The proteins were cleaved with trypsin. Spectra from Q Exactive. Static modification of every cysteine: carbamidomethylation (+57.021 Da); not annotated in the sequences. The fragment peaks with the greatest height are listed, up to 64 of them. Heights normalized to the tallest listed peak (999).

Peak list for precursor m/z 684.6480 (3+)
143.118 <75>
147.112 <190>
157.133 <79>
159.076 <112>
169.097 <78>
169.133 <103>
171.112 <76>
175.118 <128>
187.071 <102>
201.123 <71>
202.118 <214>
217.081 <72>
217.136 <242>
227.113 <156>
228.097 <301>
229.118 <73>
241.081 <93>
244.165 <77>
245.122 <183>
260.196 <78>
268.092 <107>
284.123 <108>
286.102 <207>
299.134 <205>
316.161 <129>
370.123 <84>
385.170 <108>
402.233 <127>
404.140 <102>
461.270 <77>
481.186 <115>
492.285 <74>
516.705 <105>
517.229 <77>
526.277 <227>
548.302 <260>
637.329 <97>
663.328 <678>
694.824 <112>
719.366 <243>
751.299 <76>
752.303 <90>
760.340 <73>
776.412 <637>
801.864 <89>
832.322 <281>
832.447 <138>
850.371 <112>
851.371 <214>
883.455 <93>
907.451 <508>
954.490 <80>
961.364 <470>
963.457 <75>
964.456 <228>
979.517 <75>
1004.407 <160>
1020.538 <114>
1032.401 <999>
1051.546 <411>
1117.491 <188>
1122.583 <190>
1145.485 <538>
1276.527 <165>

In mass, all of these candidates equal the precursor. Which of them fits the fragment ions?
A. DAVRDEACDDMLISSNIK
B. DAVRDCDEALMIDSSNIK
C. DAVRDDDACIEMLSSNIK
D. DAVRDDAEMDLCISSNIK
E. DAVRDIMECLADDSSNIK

Candidate B: DAVRDCDEALMIDSSNIK. The counts of b and y ions that match are 8 for A, 16 for B, 5 for C, 5 for D and 6 for E.

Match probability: 0.99
Marked peaks: 147.112 -> y1 | 260.196 -> y2 | 461.270 -> y4 | 548.302 -> y5 | 663.328 -> y6 | 776.412 -> y7 | 907.451 -> y8 | 1020.538 -> y9 | 187.071 -> b2 | 832.322 -> b7 | 961.364 -> b8 | 481.186 -> b8^2+ | 1032.401 -> b9 | 516.705 -> b9^2+ | 1145.485 -> b10 | 1276.527 -> b11 | 159.076 -> a2 | 1004.407 -> a9 | 1117.491 -> a10 | 143.118 -> int(AV-CO) | 171.112 -> int(AV) | 201.123 -> int(ID-CO) | 229.118 -> int(ID) | 404.140 -> int(DSSN)